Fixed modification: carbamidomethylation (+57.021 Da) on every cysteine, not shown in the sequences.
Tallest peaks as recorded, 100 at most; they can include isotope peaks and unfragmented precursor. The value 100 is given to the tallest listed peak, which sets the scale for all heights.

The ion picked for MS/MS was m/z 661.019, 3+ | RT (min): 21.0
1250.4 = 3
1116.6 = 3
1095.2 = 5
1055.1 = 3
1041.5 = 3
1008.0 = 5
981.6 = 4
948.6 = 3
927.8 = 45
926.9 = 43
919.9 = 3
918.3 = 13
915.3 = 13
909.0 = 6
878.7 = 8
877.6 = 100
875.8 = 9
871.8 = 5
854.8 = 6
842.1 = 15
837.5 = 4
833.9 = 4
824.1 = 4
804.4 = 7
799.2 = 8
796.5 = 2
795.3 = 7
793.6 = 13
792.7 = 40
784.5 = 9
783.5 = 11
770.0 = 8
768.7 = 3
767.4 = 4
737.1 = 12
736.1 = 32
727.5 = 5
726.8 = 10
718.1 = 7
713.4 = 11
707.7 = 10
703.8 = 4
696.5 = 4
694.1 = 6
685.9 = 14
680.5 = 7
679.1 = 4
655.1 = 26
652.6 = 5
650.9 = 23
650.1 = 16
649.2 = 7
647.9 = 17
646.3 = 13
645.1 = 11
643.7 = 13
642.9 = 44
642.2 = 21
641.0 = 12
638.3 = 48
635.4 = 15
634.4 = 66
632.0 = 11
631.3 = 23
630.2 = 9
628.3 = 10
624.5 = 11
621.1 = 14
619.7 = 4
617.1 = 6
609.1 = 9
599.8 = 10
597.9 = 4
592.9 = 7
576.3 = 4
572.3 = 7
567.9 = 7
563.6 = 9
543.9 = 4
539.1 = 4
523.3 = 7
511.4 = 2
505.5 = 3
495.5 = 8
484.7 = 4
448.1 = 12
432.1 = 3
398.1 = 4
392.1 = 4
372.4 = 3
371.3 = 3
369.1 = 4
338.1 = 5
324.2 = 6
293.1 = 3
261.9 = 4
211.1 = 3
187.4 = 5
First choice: KVAVIGYGSQGHAHALNMK - very high
PTMs: none
Calculated mass: 1980.0363 Da
Explained intensity: 34%
Bonds covered: 9 of 18
Source protein: Ketol-acid reductoisomerase (NADP(+)) (ilvC, A0A0U3G7G1)
Residues: 19-37
Species: Eubacterium limosum
Observed mass: 1980.035 Da
Order not shown by the fragments: Y7-A13, A15-L16, N17-K19
What each peak is: 392.1 y3+, 398.1 b4+, 511.4 b5+, 576.3 y5+, 634.4 b13++, 655.1 precursor-H2O+++, 707.7 y13++, 713.4 y6+, 726.8 y14-H2O++, 736.1 y14++, 767.4 y7-NH3+, 783.5 y15-H2O++, 792.7 y15++, 842.1 y16++, 877.6 y17++, 926.9 y18++

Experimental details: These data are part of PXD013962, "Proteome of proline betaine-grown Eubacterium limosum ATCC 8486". The material is from Eubacterium limosum. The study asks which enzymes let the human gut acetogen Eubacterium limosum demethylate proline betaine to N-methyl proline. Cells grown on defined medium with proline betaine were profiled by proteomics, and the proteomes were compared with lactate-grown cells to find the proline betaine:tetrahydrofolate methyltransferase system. Sample details: strain: ATCC 8486; material: cells; medium: defined medium with 50 mM proline betaine; treatment: growth substrate proline betaine. Proteolysis was carried out with trypsin. Data were collected on Orbitrap Fusion. Fragment masses are of low resolution, good to about 0.5 m/z.